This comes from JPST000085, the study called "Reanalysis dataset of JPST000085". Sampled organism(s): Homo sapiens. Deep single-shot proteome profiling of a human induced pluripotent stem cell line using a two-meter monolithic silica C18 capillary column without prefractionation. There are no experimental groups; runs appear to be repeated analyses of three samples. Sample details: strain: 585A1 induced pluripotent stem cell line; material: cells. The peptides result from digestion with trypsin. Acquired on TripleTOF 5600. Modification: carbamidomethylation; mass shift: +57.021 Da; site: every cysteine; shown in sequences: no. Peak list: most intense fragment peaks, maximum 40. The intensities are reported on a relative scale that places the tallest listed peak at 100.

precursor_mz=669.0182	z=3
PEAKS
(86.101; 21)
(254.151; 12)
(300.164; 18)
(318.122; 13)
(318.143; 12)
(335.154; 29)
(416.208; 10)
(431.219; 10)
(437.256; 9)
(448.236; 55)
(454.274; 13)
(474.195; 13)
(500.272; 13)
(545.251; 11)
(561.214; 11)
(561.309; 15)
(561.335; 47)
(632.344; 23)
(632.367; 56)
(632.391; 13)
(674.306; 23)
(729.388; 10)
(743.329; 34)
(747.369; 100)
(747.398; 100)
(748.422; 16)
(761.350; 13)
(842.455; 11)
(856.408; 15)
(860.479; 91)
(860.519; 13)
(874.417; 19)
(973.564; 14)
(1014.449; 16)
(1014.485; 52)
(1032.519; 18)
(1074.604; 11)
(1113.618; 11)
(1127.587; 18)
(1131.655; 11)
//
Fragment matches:
ion	m/z
y2-17	318.122
y2	335.154
b4	416.208
y3	448.236
b5	545.251
y4	561.309
y5	632.344
b6	674.306
b7-18	743.329
y6	747.369
y7-18	842.455
b8-18	856.408
y7	860.479
b8	874.417
y8	973.564
b10-18	1014.485
y9	1074.604
y10-18	1113.618
Putative peptide: LSSQEESIGTLLDAIICR
Confidence: 99%
Mods: only the fixed ones
Intensity explained: 54%
Bonds covered: 12 of 17
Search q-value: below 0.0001
Protein match: EKC/KEOPS complex subunit TPRKB (TPRKB, Q9Y3C4)
Position in protein: 151-168